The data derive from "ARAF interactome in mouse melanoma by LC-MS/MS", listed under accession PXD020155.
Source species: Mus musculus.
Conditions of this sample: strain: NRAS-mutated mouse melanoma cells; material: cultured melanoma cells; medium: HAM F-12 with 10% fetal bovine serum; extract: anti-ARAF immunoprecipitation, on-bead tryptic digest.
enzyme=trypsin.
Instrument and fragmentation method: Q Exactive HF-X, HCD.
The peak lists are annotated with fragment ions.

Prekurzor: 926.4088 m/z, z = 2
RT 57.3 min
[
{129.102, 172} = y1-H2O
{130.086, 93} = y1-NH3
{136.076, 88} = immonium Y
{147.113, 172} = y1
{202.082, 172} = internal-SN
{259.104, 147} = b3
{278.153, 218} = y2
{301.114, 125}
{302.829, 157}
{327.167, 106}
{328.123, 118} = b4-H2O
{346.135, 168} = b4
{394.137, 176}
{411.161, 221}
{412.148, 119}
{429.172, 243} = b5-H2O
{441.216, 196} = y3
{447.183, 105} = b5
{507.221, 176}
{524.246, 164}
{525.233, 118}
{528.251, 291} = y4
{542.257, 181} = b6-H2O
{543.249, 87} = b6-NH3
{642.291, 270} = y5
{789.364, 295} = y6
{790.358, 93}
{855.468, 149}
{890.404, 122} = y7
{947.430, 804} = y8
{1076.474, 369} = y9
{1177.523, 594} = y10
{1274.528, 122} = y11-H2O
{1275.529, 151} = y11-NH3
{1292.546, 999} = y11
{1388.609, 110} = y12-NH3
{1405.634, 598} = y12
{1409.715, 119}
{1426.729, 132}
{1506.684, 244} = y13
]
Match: GSNSTLDTEGTFNSYMK
Confidence: 99%
Runners-up: nothing close
Modifications: none; Calculated mass: 1850.7993 Da; Precursor error: +2.0 ppm; Intensity explained: 79%; Bonds covered: 14 of 16; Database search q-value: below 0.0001; Order not fixed by the main ion series: G1-N3